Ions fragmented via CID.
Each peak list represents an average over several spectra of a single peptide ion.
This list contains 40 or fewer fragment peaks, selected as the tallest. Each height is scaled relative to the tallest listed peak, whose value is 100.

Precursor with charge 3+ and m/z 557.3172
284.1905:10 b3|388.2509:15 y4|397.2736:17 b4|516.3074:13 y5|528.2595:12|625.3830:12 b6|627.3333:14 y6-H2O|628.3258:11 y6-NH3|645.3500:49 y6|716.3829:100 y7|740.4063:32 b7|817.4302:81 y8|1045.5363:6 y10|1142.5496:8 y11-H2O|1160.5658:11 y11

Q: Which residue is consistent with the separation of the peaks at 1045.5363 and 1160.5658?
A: The spacing of 115.0295 matches aspartate (D), whose residue mass is 115.0269.

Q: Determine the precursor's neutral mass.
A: 1668.930 Da, i.e. (m/z − 1.00728) × 3.

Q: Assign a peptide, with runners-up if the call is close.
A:
1. VLAILDDLTAEQLGAK, confident, 99%

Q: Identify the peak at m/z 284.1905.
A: It is b3 at m/z 284.1905: the first 3 residues (VLA), charge 1+.

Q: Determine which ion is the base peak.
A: m/z 716.3829 is labelled y7, which refers to the last 7 residues (AEQLGAK), charge 1+.